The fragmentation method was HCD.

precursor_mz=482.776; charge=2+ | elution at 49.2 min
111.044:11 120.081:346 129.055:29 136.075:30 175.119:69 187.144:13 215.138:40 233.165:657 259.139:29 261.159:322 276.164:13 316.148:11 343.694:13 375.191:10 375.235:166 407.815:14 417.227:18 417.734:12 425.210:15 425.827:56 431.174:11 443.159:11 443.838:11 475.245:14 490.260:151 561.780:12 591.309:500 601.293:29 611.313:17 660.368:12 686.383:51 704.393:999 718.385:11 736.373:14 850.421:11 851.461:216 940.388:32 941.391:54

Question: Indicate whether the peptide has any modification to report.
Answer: Modifications to report: none.

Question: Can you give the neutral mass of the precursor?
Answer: The m/z less the proton mass (1.00728), all multiplied by 2, is 963.537 Da.

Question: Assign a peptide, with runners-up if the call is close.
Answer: LFLTDVTR
Confidence: confident, 99%

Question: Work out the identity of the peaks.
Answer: y1 at 175.119, y2 at 276.164, y3 at 375.235, y4 at 490.260, y5 at 591.309, y6 at 704.393, y7 at 851.461, b2 at 261.159, y2-NH3 at 259.139, y6-H2O at 686.383, y6-H2O++ at 343.694, y7-H2O++ at 417.227, a2 at 233.165, internal-LT-CO at 187.144, internal-LT at 215.138, internal-TDV at 316.148, Imm-F at 120.081

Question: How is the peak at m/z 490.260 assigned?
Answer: m/z 490.260, ion y4, the last 4 residues (DVTR), charge 1+.

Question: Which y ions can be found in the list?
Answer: y1, y2, y3, y4, y5, y6 and y7.

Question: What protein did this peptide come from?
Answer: Enolase-phosphatase E1 (ENOPH1, Q9UHY7), residues 208 to 215.